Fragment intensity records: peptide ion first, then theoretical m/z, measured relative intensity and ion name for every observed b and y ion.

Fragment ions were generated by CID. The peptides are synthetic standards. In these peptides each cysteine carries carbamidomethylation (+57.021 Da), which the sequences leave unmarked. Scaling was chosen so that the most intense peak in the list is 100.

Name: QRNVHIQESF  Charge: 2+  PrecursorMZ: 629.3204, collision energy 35
253.118	9	y2
285.167	3	b2
318.172	4	b5 2+
374.714	5	b6 2+
382.161	9	y3
399.210	4	b3
430.219	16	y7 2+
438.744	44	b7 2+
487.241	2	y8 2+
498.278	25	b4
503.265	90	b8 2+
510.219	29	y4
546.781	100	b9 2+
565.291	4	y9 2+
623.304	1	y5
635.337	12	b5
748.421	73	b6
760.362	21	y6
859.431	9	y7
876.480	18	b7
973.474	3	y8
1005.522	3	b8

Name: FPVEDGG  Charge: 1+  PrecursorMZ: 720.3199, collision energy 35
245.128	12	b2
248.088	2	y3
344.197	23	b3
377.130	7	y4
473.239	57	b4
476.199	4	y5
573.251	32	y6
588.266	100	b5
645.288	17	b6

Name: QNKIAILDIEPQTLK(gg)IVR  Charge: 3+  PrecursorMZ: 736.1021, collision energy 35
243.109	2	b2
274.187	4	y2
371.750	1	y5 2+
387.271	7	y3
391.250	1	b7 2+
422.274	2	y6 2+
448.764	4	b8 2+
484.288	2	b4
505.306	4	b9 2+
534.830	100	y8 2+
555.325	4	b5
569.827	8	b10 2+
599.351	5	y9 2+
618.353	2	b11 2+
629.409	16	y4
655.893	11	y10 2+
668.409	6	b6
682.383	3	b12 2+
713.407	8	y11 2+
742.493	8	y5
769.949	8	y12 2+
781.493	4	b7
789.448	2	b14 2+
826.491	3	y13 2+
843.541	13	y6
862.009	8	y14 2+
896.520	8	b8
910.517	5	b15 2+
918.551	10	y15 2+
967.060	5	b16 2+
971.600	4	y7
982.599	8	y16 2+
1009.604	6	b9
1016.594	9	b17 2+
1039.620	2	y17 2+
1068.652	50	y8
1138.647	12	b10
1197.695	5	y9

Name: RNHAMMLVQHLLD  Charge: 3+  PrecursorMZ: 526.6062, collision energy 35
204.609	4	b3 2+
240.127	15	b4 2+
247.129	9	y2
249.140	1	y4 2+
305.648	25	b5 2+
313.169	4	y5 2+
360.213	3	y3
362.703	6	y6 2+
371.168	38	b6 2+
408.210	12	b3
419.245	6	y7 2+
427.710	43	b7 2+
477.244	28	b8 2+
479.247	18	b4
484.765	7	y8 2+
497.272	13	y4
541.273	13	b9 2+
550.286	4	y9 2+
585.804	1	y10 2+
610.288	63	b5
625.330	12	y5
654.334	24	y11 2+
666.345	100	b11 2+
711.355	7	y12 2+
722.887	75	b12 2+
724.399	41	y6
741.328	12	b6
837.483	12	y7
854.412	4	b7
953.481	4	b8
968.523	9	y8
1081.539	1	b9
1099.564	1	y9